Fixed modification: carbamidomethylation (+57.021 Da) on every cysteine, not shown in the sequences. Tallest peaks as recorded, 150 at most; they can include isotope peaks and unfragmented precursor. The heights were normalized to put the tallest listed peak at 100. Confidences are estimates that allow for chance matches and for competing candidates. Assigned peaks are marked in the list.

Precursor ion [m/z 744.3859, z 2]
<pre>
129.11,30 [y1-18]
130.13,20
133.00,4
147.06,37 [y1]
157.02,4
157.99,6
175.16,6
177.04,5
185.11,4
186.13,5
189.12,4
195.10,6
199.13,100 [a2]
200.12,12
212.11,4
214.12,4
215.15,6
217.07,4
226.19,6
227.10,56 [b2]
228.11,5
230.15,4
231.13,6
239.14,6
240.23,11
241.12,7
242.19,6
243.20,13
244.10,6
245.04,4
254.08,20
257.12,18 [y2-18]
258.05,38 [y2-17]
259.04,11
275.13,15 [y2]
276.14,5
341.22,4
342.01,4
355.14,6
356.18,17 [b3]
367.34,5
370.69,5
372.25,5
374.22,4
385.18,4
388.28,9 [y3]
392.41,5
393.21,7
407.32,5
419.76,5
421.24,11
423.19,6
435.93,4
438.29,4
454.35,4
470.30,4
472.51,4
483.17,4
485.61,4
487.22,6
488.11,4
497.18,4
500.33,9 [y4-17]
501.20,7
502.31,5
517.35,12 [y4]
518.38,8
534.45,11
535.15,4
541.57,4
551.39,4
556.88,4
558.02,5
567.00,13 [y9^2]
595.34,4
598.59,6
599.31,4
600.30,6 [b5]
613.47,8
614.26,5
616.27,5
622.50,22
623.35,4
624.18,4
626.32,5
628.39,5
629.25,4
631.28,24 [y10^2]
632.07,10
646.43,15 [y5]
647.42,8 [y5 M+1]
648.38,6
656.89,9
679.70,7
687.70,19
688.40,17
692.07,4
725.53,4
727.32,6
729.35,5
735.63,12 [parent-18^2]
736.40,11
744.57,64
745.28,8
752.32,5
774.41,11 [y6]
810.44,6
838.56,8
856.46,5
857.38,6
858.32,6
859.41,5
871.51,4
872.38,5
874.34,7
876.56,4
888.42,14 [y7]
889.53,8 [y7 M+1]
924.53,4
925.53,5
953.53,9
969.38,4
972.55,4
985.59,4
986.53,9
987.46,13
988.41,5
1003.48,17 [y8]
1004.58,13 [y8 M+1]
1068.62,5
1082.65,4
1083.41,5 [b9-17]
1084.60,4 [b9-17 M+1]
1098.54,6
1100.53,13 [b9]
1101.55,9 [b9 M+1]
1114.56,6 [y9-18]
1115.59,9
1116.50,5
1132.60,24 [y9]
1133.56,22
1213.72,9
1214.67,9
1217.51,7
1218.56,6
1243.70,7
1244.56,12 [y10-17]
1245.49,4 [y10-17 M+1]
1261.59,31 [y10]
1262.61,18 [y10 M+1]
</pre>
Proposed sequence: LLEEDNKEELQK
Certainty: 0.99
Lower-ranked matches: -
Modified residues: none; Formula: C63H106N16O25; Error: +3.9 ppm; Intensity explained: 42%; Measured neutral mass: 1486.757 Da

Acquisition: The sample analysed here came from Sus scrofa domesticus. Enzyme used for proteolysis: trypsin. Instrument: Orbitrap Fusion (fragmentation by HCD). Low-resolution MS/MS; allow 0.5 m/z on fragment masses.